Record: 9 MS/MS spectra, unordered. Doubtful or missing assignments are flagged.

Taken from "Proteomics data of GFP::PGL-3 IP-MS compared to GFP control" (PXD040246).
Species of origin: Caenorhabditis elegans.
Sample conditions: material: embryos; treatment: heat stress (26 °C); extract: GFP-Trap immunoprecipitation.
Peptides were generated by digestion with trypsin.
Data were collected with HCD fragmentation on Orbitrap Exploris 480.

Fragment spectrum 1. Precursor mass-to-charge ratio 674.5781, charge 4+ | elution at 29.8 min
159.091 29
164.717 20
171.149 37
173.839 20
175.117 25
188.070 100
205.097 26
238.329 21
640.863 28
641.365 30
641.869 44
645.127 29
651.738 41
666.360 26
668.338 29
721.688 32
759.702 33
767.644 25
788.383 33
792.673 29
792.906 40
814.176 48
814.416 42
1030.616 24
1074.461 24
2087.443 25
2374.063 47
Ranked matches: unidentified

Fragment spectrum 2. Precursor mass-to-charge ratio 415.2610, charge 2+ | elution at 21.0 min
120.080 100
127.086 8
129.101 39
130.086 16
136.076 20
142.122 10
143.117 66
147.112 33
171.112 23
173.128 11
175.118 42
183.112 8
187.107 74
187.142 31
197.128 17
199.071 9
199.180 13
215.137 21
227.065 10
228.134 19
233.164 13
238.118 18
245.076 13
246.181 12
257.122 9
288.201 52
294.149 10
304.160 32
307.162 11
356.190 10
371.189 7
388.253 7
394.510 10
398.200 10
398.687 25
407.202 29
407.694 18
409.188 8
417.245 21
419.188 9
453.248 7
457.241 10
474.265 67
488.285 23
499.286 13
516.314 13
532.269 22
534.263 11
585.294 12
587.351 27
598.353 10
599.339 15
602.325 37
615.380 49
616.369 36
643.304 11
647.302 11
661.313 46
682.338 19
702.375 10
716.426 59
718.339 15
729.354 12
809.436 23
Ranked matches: {"ITVQQIK": "probable, 90%"}
Modified residues: none; Share of listed intensity explained: 21%; Protein: Uncharacterized RING finger protein C32D5.10 (C32D5.10, Q09268)
Assignments: 147.112: y1; 388.253: y3; 516.314: y4; 615.380: y5; 716.426: y6; 215.137: b2; 129.101: y1-H2O; 130.086: y1-NH3; 499.286: y4-NH3; 598.353: y5-NH3; 197.128: b2-H2O; 187.142: a2

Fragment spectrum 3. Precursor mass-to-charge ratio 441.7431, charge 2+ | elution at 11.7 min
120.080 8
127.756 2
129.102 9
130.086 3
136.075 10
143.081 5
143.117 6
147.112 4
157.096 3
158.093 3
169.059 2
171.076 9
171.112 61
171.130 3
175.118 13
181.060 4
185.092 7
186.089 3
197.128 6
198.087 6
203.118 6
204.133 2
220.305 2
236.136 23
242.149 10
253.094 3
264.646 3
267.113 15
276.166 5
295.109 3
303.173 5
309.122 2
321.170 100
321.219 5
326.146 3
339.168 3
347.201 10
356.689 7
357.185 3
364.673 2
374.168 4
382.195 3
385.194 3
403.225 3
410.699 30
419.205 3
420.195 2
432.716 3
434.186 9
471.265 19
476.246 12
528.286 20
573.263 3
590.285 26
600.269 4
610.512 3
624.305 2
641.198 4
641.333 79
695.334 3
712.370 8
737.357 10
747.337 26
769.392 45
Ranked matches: no reliable match

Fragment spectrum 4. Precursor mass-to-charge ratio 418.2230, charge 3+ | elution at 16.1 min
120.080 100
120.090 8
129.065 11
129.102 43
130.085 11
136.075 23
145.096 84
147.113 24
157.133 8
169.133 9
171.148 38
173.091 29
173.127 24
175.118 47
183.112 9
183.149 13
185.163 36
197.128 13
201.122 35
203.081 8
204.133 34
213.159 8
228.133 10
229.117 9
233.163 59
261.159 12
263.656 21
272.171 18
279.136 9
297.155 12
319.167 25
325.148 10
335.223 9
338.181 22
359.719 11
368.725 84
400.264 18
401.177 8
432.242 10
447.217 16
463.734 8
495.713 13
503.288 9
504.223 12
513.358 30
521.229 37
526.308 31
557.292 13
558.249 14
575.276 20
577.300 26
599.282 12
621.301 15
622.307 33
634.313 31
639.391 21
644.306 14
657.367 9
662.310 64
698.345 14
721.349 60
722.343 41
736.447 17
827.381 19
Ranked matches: {"VVGAVEVDHEAK": "probable, 90%"}
Modified residues: none; Share of listed intensity explained: 15%; Protein: Domain of unknown function DB domain-containing protein (CELE_Y65B4BM.3, H1ZUX7)
Assignments: 147.113: y1; 599.282: y5; 698.345: y6; 827.381: y7; 463.734: y8++; 577.300: y11++; 129.102: y1-H2O; 130.085: y1-NH3; 201.122: y2-NH3; 171.148: a2

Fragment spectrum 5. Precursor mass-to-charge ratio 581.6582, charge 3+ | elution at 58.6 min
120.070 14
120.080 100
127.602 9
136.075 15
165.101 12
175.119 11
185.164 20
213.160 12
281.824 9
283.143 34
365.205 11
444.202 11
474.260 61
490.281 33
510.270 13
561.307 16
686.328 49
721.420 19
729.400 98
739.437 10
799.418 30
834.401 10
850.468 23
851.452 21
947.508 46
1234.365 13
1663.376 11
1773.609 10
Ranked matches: {"LVNDLALFQPAAPAFR": "probable, 90%"}
Modified residues: none; Share of listed intensity explained: 46%; Protein: Autophagy-related protein 2 (atg-2, Q21480)
Assignments: 175.119: y1; 490.281: y4; 561.307: y5; 729.400: y7; 365.205: y7++; 213.160: b2; 739.437: b7; 721.420: b7-H2O; 185.164: a2; 120.080: immonium F

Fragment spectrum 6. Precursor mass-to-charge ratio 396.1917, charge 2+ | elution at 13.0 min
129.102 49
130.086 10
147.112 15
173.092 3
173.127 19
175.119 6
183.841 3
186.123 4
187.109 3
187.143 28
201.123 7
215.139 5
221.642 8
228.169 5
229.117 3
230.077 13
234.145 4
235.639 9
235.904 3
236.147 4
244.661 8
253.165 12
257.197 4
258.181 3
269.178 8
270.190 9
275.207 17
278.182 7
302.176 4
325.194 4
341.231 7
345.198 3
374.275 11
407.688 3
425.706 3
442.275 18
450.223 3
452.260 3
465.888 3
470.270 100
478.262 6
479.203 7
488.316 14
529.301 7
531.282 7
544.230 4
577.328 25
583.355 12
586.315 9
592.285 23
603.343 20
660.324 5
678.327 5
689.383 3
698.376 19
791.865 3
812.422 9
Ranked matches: unassigned

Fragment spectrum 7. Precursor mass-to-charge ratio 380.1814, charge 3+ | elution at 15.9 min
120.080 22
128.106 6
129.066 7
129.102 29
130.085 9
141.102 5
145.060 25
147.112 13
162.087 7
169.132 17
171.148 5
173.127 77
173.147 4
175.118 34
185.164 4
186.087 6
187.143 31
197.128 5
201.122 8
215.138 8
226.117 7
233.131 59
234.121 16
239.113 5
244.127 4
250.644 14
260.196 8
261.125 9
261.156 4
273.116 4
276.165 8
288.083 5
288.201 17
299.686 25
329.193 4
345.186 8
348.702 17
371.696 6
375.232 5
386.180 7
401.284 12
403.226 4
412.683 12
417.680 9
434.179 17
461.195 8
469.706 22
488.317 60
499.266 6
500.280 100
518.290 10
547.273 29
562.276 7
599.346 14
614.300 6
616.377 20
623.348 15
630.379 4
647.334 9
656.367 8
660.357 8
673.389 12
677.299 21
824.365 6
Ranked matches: not identified

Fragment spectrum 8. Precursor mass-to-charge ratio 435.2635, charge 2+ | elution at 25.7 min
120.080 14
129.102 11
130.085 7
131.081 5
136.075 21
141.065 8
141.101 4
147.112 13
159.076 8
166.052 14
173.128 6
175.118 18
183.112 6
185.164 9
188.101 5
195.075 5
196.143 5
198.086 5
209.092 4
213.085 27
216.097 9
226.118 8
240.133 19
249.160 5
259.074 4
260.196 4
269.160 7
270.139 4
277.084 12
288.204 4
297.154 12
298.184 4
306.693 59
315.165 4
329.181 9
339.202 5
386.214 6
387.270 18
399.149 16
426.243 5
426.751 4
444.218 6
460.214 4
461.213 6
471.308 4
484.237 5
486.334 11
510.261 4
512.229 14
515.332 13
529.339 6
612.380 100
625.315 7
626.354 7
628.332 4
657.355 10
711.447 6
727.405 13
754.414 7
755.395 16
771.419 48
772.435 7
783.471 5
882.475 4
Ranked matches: {"GTVPQIVR": "probable, 85%"}
Modified residues: none; Share of listed intensity explained: 37%; Protein: TPR-like protein (CELE_Y41D4B.4, Q8WSN7)
Assignments: 175.118: y1; 387.270: y3; 515.332: y4; 612.380: y5; 306.693: y5++; 711.447: y6; 159.076: b2; 298.184: y5-NH3++; 141.065: b2-H2O; 240.133: b3-H2O; 131.081: a2; 426.751: precursor-NH3++; 339.202: int(PQI)

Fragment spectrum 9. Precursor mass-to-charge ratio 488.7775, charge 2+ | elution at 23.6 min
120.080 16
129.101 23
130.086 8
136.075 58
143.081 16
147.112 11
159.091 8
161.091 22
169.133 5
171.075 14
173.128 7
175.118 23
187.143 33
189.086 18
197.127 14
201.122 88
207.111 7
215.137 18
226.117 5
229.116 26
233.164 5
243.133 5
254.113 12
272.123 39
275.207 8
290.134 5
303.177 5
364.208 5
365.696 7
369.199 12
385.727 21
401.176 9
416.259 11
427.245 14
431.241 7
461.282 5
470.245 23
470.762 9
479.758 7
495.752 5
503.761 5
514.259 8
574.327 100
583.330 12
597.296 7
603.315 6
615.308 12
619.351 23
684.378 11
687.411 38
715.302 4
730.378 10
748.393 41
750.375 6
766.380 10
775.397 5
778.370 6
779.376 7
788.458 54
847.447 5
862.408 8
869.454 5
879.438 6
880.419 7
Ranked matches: {"STTLSALQR": "likely, 80%"}
Assignments: 175.118: y1; 303.177: y2; 416.259: y3; 574.327: y5; 687.411: y6; 788.458: y7; 189.086: b2; 290.134: b3; 385.727: y7-H2O++; 171.075: b2-H2O; 272.123: b3-H2O; 161.091: a2